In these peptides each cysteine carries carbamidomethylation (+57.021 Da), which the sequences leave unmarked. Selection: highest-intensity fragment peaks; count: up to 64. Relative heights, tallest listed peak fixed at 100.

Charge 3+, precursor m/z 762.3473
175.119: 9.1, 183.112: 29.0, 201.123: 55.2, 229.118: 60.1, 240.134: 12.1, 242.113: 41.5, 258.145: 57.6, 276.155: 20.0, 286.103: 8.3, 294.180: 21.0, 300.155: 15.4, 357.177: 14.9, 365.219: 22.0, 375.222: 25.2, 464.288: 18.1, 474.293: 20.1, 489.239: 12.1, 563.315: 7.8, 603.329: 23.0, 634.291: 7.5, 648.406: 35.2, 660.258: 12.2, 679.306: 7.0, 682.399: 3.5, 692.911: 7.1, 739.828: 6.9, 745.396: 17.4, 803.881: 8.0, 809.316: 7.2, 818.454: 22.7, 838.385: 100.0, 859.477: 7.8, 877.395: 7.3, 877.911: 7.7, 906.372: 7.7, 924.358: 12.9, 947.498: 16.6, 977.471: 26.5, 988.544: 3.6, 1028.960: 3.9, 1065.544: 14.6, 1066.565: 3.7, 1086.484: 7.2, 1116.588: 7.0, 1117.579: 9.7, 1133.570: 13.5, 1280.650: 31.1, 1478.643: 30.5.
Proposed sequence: LDSSEFKDDDGEESKEVVEK (confidence 99%)
Theoretical neutral mass: 2284.0230 Da
Intensity explained: 43%
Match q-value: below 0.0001
Peak assignments: 201.123 is a2+, 229.118 is b2+, 258.145 is y2-H2O+, 276.155 is y2+, 375.222 is y3+, 474.293 is y4+, 603.329 is y5+, 679.306 is b6+, 739.828 is y13++, 803.881 is y14++, 818.454 is y7+, 877.395 is y15++, 906.372 is b16++, 947.498 is y8+, 1028.960 is y18++, 1086.484 is y19++, 1133.570 is y10+, 1478.643 is y13+

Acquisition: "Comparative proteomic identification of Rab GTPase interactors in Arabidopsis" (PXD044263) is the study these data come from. In terms of species, the sample is from Arabidopsis thaliana. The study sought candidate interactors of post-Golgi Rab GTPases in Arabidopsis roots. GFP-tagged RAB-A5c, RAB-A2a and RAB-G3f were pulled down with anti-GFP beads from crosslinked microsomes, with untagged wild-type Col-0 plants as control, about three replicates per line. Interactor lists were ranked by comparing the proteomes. The sample: strain: Col-0; material: roots; treatment: naphthyl acetic acid; dose: 5 µM; time: 3 days after treatment (17 days growth); medium: 0.3x Murashige and Skoog, 1% sucrose, liquid; extract: anti-GFP co-immunoprecipitation of crosslinked microsomes. Enzymatic digestion was performed using trypsin. Tandem mass spectra were obtained on Q Exactive.